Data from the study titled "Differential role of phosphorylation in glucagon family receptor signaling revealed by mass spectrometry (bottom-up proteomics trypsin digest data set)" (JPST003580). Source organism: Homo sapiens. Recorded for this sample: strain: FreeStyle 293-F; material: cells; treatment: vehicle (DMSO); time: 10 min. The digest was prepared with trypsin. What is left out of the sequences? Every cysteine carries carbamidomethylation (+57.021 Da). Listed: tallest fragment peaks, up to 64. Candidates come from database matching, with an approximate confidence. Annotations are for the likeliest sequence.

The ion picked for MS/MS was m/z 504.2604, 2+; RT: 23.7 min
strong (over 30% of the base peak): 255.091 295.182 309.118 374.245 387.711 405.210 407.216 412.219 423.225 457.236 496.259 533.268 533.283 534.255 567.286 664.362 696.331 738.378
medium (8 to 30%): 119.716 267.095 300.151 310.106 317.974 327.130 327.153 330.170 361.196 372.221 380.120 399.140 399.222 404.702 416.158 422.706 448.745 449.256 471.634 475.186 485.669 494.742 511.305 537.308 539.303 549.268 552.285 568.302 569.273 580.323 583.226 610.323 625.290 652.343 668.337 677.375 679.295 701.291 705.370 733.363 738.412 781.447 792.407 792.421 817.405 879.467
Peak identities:
- b(3)-NH3, 327.130
- y(6)-H2O^2, 387.711
- y(3)-H2O, 405.210
- y(3), 423.225
- b(4), 457.236
- y(4)-H2O, 533.268
- y(4)-NH3, 534.255
- b(5)-H2O, 567.286
- y(5), 664.362
- b(6)-H2O, 696.331
- y(6), 792.421
- y(7), 879.467
Matches:
#1 QSQIQEFK: 98%
Calculated mass: 1006.5084 Da
Error: -2.1 ppm
Bonds covered: 5 of 7
Precursor neutral mass: 1006.506 Da
Residues the ladder does not order: E6-K8